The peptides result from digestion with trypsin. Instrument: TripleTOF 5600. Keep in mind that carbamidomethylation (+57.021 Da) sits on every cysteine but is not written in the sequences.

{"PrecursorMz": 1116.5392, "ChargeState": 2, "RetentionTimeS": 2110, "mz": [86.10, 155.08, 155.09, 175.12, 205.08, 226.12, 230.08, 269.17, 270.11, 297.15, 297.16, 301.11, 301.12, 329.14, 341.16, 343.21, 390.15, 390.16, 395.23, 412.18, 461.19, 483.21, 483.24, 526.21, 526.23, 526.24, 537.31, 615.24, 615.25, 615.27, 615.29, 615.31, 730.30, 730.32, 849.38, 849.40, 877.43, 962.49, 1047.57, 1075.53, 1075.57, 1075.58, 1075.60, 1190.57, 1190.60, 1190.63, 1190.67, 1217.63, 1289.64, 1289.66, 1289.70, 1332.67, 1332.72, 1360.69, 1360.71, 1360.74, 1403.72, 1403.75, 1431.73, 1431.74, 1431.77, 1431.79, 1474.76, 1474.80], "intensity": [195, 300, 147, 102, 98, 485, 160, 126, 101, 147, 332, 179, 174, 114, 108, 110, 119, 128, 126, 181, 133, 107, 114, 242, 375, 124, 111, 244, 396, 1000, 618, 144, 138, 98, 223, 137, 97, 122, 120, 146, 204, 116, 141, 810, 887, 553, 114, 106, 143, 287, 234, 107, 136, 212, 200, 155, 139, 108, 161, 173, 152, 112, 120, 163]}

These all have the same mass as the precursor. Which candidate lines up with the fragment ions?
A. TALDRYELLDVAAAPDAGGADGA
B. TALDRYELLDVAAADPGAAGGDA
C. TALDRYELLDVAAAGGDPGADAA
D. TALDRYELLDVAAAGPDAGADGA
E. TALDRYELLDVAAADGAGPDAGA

The answer is B, TALDRYELLDVAAADPGAAGGDA. How many b and y ions does each candidate match? 9 for A, 12 for B, 8 for C, 10 for D and 9 for E.

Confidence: near certain
Interpreted peaks: 205.08 is y2, 390.16 is y5, 461.19 is y6, 615.27 is y8, 730.30 is y9, 849.40 is b7, 962.49 is b8, 1075.58 is b9, 1190.60 is b10, 1289.66 is b11, 1360.71 is b12, 1431.74 is b13, 301.11 is y4-H2O, 155.08 is b2-H2O, 877.43 is b17-H2O^2, 1047.57 is a9, 1332.72 is a12, 1403.75 is a13, 226.12 is int. PGA, 329.14 is int. AAAD, 86.10 is Imm-L/I